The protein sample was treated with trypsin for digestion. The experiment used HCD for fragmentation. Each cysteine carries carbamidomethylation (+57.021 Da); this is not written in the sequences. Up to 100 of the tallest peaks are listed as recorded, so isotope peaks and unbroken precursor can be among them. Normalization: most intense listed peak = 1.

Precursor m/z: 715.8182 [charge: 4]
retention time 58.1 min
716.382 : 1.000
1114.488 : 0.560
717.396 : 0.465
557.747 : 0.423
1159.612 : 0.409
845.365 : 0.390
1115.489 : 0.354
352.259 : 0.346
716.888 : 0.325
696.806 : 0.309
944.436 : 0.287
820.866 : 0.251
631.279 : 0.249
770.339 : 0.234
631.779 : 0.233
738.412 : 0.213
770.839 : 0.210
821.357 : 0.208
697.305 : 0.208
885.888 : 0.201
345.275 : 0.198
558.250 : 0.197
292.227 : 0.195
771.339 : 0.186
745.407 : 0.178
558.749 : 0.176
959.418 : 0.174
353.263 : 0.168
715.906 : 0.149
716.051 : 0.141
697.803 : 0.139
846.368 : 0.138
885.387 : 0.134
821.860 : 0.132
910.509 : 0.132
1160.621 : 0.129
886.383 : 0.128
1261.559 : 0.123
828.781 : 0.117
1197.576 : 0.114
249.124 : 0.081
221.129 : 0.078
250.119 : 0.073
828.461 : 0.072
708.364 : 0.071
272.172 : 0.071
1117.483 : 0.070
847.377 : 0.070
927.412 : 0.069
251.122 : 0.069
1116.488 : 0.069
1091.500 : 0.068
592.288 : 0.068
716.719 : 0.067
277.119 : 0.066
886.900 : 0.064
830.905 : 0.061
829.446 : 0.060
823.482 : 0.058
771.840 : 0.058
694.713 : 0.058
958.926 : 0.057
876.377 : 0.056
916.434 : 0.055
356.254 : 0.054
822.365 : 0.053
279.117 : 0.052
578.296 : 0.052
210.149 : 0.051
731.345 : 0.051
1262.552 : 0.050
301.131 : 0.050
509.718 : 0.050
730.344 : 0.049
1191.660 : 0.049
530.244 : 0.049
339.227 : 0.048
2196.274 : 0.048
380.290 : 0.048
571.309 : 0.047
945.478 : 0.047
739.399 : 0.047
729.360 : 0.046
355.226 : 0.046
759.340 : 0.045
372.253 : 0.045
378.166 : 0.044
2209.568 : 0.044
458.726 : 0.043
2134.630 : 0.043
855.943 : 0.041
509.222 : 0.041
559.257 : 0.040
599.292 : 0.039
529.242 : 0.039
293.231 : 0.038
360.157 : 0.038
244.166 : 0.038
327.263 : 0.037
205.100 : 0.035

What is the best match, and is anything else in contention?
{"TKEEANGDVFETFMFPCQHCERK": "99%"}

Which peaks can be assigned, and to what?
TF-CO internal = 221.129; TF internal = 249.124; FM-CO internal = 251.122; FE internal = 277.119; FM internal = 279.117; FET-H2O internal = 360.157; FET internal = 378.166; y7++ = 509.222; y7++ isotope = 509.718; y8++ = 557.747; y8++ isotope = 558.250; y8++ 2nd isotope = 558.749; y4 = 592.288; y9++ = 631.279; y9++ isotope = 631.779; y10++ = 696.806; y10++ isotope = 697.305; y10++ 2nd isotope = 697.803; y5 = 729.360; b7 = 730.344; y11++ = 770.339; y11++ isotope = 770.839; y11++ 2nd isotope = 771.339; y11++ 3rd isotope = 771.840; y12++ = 820.866; b8 = 845.365; b8 isotope = 846.368; b8 2nd isotope = 847.377; y13-H2O++ = 876.377; y13++ = 885.387; y13++ isotope = 885.888; y13++ 2nd isotope = 886.383; a9 = 916.434; b9-NH3 = 927.412; b9 = 944.436; y14++ = 958.926; b10 = 1091.500; y8 = 1114.488; y8 isotope = 1115.489; y8 2nd isotope = 1116.488; y8 3rd isotope = 1117.483; y9 = 1261.559; y9 isotope = 1262.552

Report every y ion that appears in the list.
y4, y5, y7, y8, y9, y10, y11, y12, y13 and y14.